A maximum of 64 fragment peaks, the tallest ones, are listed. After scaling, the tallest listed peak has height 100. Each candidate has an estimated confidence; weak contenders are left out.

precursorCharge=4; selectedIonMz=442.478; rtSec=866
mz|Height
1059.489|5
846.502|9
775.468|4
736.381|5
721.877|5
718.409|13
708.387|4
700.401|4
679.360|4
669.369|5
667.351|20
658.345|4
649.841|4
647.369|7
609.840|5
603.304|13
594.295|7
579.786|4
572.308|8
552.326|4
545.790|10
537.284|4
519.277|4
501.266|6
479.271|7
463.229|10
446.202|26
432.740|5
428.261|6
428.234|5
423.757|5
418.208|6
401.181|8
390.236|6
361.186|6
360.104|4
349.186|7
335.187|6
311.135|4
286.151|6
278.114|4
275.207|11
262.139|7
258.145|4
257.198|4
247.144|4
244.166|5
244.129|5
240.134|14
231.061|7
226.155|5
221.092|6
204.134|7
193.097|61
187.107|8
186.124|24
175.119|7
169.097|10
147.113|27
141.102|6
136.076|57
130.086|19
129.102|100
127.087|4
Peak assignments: {"147.113": "y1", "262.139": "y2", "390.236": "y3", "519.277": "y4", "647.369": "y5", "718.409": "y6", "846.502": "y7", "423.757": "y7^2+", "545.790": "y9^2+", "603.304": "y10^2+", "186.124": "b2", "349.186": "b3", "463.229": "b4", "129.102": "y1-H2O", "130.086": "y1-NH3", "244.129": "y2-H2O", "187.107": "y3-NH3^2+", "501.266": "y4-H2O", "700.401": "y6-H2O", "479.271": "y8-H2O^2+", "594.295": "y10-H2O^2+", "169.097": "b2-NH3", "446.202": "b4-NH3", "193.097": "int(GY-CO)", "221.092": "int(GY)", "231.061": "int(N[Deamidated]D)", "240.134": "int(EK-H2O)", "258.145": "int(EK)", "278.114": "int(YN)", "360.104": "int(N[Deamidated]DE)", "136.076": "immonium Y"}
Putative peptide: KGYNVN[Deamidated]DEKAKEKDK [99%]
Modified residues: deamidation on N6; Protein match: Brain acid soluble protein 1 (BASP1, P80723); Residues: 10-24

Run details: The sample was prepared from Homo sapiens. Conditions of this sample: clinical group: histologically normal; time: adult; material: frontal cortex; extract: basic reversed-phase peptide fractionation; method: basic reversed-phase fractionation, LTQ Orbitrap Elite; fraction: 02. Enzyme used for proteolysis: trypsin. The technique used to fragment the peptides was HCD.